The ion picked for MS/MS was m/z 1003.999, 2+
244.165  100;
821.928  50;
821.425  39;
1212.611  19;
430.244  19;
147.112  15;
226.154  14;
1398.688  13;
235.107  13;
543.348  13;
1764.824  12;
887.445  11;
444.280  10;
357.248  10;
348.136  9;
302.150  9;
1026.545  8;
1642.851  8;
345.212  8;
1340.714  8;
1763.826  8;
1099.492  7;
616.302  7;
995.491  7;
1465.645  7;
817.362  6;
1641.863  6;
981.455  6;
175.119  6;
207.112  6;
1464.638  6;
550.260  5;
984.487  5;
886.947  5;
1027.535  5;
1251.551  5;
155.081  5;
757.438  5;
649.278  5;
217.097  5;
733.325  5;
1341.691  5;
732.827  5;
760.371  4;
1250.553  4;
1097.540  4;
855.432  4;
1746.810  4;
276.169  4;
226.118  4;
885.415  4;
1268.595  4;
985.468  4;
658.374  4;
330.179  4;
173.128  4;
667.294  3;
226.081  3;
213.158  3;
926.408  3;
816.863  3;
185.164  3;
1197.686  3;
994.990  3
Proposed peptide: FSMPGFKGEGPDVDVSLPK (very strong)
Modifications: none
Formula: C91H139N21O28S
Theoretical neutral mass: 2005.9819 Da
Cleavages seen: 12 of 18
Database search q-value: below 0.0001
Protein: Neuroblast differentiation-associated protein AHNAK (AHNAK, Q09666)
Residues: 4788-4806
Protein's organism: Homo sapiens
Measured neutral mass: 2005.983 Da
Order not fixed by the main ion series: F1-S2, P4-F6, G8-E9, G10-D12
Peaks accounted for:
ion	m/z
y1+	147.112
internal-PG	155.081
a2+	207.112
b2-H2O+	217.097
y2-H2O+	226.154
b2+	235.107
y2+	244.165
internal-FK	276.169
internal-PGF	302.150
b3-H2O+	348.136
y3+	357.248
internal-PGFK	430.244
y4+	444.280
y5+	543.348
b6-H2O+	649.278
y6+	658.374
b6+	667.294
b14++	732.827
b14++ iso1	733.325
y7+	757.438
b16-H2O++	816.863
b16-NH3++	817.362
y16++	821.425
y16++ iso1	821.928
y8-NH3+	855.432
y17++	886.947
b9+	981.455
parent-H2O++	994.990
parent-NH3++	995.491
y10+	1026.545
y12+	1212.611
b12+	1250.553
b12+ iso1	1251.551
y13+	1340.714
b14+	1464.638
b14+ iso1	1465.645
y16+	1641.863
b17-NH3+	1746.810
b17+	1763.826
b17+ iso1	1764.824

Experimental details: Species in the dataset: Homo sapiens and Mus musculus. The digestion used trypsin. The spectra were recorded on Q Exactive.